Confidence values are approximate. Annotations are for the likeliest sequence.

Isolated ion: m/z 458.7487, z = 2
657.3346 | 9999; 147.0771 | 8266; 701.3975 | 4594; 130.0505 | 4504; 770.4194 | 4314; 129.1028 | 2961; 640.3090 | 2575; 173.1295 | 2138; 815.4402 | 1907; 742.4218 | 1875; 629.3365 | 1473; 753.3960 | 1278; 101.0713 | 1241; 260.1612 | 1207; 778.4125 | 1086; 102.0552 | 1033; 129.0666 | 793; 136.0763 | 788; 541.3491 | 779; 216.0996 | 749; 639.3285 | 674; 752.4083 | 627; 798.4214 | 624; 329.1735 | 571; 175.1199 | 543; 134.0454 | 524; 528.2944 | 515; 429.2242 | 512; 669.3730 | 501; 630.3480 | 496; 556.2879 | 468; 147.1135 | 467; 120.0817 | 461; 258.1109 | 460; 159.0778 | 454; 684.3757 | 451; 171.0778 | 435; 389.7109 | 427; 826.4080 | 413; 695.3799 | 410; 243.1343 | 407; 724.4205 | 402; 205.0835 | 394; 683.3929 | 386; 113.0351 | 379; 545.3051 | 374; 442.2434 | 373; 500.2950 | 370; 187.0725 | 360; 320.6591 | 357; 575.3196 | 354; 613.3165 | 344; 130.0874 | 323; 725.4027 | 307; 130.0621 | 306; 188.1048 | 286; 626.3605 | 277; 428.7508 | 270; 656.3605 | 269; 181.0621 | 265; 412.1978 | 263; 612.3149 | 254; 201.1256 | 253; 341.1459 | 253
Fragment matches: 147.0771 = y1 +Q, 260.1612 = y2 +I, 701.3975 = y6, 815.4402 = y7 +N, 216.0996 = b2 +TN, 429.2242 = b4 +GR, 528.2944 = b5 +V, 657.3346 = b6 +E, 329.1735 = b6++, 770.4194 = b7 +I, 129.0666 = y1-H2O, 130.0505 = y1-NH3, 243.1343 = y2-NH3, 626.3605 = y5-H2O, 683.3929 = y6-H2O, 684.3757 = y6-NH3, 798.4214 = y7-NH3, 412.1978 = b4-NH3, 639.3285 = b6-H2O, 640.3090 = b6-NH3, 320.6591 = b6-NH3++, 752.4083 = b7-H2O, 753.3960 = b7-NH3, 188.1048 = a2, 500.2950 = a5, 629.3365 = a6, 742.4218 = a7, 442.2434 = internal-GRVE, 101.0713 = immonium Q, 102.0552 = immonium E
Best candidate: TNGRVEIQ (prob. 0.99)
Molecular formula: C37H65N13O14
Error: +5.9 ppm
Peptide ends: one end was not made by the enzyme

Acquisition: Material from Desulfofundulus sp. TPOSR was analysed. Recorded for this sample: strain: TPOSR (DSM 110707); genome: GCF_011393055.1; material: cells; time: mid-exponential phase. Digestion protease: trypsin. Data were collected with HCD fragmentation on Orbitrap Exploris 480.